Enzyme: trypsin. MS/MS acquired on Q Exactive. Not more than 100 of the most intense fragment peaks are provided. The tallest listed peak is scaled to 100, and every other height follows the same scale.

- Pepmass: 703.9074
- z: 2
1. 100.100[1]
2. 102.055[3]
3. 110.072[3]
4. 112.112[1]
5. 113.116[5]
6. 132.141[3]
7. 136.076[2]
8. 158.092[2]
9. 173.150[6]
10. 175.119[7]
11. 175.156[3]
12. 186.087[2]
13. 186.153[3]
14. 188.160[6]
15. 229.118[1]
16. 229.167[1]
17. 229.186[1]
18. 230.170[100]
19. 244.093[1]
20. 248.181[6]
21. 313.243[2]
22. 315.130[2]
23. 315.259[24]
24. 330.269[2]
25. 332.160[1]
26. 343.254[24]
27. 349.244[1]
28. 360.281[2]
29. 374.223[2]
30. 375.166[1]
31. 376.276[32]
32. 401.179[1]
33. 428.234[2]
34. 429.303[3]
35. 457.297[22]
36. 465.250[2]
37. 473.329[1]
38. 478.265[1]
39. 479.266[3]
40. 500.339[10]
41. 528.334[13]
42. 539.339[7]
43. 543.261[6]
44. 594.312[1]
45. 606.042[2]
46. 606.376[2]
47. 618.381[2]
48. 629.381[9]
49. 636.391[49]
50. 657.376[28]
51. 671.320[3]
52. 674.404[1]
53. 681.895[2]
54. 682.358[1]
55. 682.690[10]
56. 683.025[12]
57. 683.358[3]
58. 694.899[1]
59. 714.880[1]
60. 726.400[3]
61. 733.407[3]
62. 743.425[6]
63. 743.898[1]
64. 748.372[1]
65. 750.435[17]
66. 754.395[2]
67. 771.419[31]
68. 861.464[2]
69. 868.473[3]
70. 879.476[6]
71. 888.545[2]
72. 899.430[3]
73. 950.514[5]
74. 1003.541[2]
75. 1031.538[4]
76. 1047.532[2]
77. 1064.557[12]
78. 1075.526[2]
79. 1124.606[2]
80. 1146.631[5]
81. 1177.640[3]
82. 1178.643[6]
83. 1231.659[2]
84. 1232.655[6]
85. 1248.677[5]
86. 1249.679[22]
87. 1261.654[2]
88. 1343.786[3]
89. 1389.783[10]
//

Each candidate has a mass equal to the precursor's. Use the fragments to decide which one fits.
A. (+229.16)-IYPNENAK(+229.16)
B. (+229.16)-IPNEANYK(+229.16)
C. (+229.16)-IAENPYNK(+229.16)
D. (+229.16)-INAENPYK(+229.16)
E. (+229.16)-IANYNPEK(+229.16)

D fits best. The b and y ion matches total 4 for A, 6 for B, 6 for C, 14 for D and 6 for E.

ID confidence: 99%
Ion assignments:
immonium E	102.055
immonium Y	136.076
internal NA-28	158.092
internal NA	186.087
intact tag	230.170
internal EN	244.093
internal NAE	315.130
a1	315.259
b1	343.254
internal NPY	375.166
y1	376.276
a2	429.303
b2	457.297
a3	500.339
b3	528.334
y2	539.339
y3-18	618.381
a4	629.381
y3	636.391
b4	657.376
precursor-18^2	694.899
y4-17	733.407
a5	743.425
y4	750.435
b5-17	754.395
b5	771.419
y5-18	861.464
b6	868.473
y5	879.476
y6	950.514
a7	1003.541
b7	1031.538
y7-17	1047.532
y7	1064.557